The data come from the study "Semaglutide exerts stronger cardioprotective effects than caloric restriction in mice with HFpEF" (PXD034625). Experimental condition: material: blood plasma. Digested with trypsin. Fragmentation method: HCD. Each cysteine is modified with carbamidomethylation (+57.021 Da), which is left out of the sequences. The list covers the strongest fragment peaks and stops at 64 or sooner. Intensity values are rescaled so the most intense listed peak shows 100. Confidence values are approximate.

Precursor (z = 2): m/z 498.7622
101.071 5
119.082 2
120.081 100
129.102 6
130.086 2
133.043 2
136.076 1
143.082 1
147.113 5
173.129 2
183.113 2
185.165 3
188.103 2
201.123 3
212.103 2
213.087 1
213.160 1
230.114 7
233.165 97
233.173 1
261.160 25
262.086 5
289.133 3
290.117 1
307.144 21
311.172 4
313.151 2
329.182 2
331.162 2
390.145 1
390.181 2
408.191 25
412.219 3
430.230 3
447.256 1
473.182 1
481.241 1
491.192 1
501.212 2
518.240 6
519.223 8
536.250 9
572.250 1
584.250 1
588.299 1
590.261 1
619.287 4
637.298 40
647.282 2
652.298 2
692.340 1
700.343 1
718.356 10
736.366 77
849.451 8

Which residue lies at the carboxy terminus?
K (lysine).

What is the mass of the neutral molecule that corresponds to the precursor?
With 1.00728 as the proton mass, (m/z − 1.00728) × 2 = 995.510 Da.

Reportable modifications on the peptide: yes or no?
No, none to report.

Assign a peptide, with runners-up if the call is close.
{"FIVTQTCK": "very strong"}

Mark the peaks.
y1 = 147.113; y2 = 307.144; y3 = 408.191; y4 = 536.250; y5 = 637.298; y6 = 736.366; y7 = 849.451; b2 = 261.160; y1-H2O = 129.102; y1-NH3 = 130.086; y2-H2O = 289.133; y2-NH3 = 290.117; y3-H2O = 390.181; y4-H2O = 518.240; y4-NH3 = 519.223; y5-H2O = 619.287; y6-H2O = 718.356; a2 = 233.165; internal-VT-CO = 173.129; internal-VT-H2O = 183.113; internal-IV-CO = 185.165; internal-VT = 201.123; internal-TQ-H2O = 212.103; internal-IV = 213.160; internal-TQ = 230.114; internal-TC = 262.086; internal-VTQ-H2O = 311.172; internal-TQT-H2O = 313.151; internal-VTQ = 329.182; internal-TQT = 331.162; internal-QTC = 390.145; internal-VTQT = 430.230; internal-TQTC = 491.192; imm(Q) = 101.071; imm(F) = 120.081; imm(C(cam)) = 133.043

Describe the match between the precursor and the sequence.
Calculated m/z: 498.7628; error: -1.2 ppm.

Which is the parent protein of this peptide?
Kininogen-1 (Kng1, O08677), residues 119 to 126; the same sequence is also encoded elsewhere (other genes: 1).